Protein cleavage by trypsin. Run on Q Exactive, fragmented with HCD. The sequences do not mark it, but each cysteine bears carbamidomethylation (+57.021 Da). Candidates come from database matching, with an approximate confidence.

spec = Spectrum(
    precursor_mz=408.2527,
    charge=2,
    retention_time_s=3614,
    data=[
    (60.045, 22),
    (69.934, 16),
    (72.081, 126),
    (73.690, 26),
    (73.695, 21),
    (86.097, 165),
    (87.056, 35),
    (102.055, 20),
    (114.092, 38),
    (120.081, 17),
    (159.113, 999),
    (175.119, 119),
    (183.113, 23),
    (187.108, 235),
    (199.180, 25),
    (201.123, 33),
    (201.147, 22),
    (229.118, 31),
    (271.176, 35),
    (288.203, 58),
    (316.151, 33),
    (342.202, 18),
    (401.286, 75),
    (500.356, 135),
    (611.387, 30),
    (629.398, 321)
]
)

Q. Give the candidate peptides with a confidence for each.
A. SVEVILR
Conf.: 0.99

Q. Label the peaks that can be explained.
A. a1 60.05, Imm-V 72.08, Imm-L/I 86.10, Imm-E 102.06, a2 159.11, y1 175.12, b2 187.11, VE-28 internal 201.12, VE internal 229.12, y2-17 271.18, y2 288.20, b3 316.15, EVI internal 342.20, y3 401.29, y4 500.36, y5-18 611.39, y5 629.40

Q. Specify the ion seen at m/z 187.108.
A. The ion observed at m/z 187.108 is b2. It represents the first 2 residues (SV), charge 1+.

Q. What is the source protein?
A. DNA replication licensing factor MCM6 (NEMVEDRAFT_v1g192492, A7SQR1), residues 217 to 223.

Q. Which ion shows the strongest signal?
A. The peak at m/z 159.113 belongs to a2, i.e. the first 2 residues (SV), charge 1+, minus CO.